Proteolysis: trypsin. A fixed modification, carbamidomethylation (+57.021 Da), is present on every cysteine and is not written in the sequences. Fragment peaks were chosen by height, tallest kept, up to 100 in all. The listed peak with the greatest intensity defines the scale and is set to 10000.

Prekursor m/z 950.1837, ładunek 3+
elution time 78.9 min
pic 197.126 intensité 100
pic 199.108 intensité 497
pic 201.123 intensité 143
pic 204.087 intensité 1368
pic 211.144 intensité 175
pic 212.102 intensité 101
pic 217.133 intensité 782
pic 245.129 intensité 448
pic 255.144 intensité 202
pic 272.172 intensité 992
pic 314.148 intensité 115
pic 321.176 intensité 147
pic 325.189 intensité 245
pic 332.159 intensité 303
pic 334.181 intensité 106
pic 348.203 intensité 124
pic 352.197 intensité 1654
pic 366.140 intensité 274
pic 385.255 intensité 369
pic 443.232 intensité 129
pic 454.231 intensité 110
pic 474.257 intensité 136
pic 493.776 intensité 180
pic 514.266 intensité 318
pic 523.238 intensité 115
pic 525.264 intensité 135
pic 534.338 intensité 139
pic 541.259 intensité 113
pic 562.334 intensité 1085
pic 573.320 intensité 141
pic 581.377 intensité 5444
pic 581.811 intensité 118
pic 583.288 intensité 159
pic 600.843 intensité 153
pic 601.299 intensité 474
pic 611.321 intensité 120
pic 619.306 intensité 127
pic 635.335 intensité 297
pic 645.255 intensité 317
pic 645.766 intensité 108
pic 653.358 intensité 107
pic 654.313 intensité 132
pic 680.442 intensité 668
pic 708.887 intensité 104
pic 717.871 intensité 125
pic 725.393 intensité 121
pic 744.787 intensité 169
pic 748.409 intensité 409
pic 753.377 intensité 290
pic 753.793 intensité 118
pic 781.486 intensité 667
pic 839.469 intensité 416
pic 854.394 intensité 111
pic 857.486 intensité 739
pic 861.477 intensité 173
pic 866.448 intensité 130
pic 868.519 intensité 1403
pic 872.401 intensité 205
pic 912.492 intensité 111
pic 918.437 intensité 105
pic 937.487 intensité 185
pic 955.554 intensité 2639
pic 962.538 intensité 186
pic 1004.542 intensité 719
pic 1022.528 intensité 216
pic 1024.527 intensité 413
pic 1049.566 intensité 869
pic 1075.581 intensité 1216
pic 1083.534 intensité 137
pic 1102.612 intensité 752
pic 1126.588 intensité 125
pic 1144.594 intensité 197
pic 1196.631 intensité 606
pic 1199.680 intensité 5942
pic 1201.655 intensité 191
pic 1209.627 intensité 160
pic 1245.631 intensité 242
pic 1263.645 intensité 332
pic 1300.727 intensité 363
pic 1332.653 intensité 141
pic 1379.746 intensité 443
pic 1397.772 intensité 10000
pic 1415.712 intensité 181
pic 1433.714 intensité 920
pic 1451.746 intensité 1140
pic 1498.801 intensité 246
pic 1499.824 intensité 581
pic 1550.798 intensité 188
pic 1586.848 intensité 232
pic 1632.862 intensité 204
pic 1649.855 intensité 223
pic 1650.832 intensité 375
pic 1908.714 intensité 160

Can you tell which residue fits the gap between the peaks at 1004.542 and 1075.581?
It works out to 71.039, which fits alanine (A) (residue mass 71.037).

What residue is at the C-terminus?
The residue is arginine (R).

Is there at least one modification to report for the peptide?
None to report.

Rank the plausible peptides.
TLHPLPPTFASTSTPTPFSSTVPVLPR
Probability correct: 0.99

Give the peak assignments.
{"197.126": "b2-H2O", "199.108": "internal PT", "201.123": "internal TV", "211.144": "internal PL", "217.133": "internal PF-CO", "245.129": "internal PF", "255.144": "y2-NH3", "272.172": "y2", "314.148": "internal PFS-H2O", "332.159": "internal PFS", "348.203": "internal LHP", "352.197": "b3", "385.255": "y3", "493.776": "b9-H2O²⁺", "514.266": "internal PPTFA", "534.338": "a5", "562.334": "b5", "581.377": "y5", "581.811": "b11²⁺", "601.299": "internal PPTFAS", "619.306": "internal PFSSTV", "680.442": "y6", "781.486": "y7", "839.469": "b8-H2O", "857.486": "b8", "868.519": "y8", "955.554": "y9", "1004.542": "b9", "1075.581": "b10", "1102.612": "y10", "1144.594": "b11-H2O", "1199.680": "y11", "1300.727": "y12", "1379.746": "y13-H2O", "1397.772": "y13", "1433.714": "b14-H2O", "1451.746": "b14", "1498.801": "y14", "1649.855": "b16"}

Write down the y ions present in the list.
y2, y3, y5, y6, y7, y8, y9, y10, y11, y12, y13 and y14.

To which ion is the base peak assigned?
m/z 1397.772 is due to y13, that is, the last 13 residues (PTPFSSTVPVLPR), charge 1+.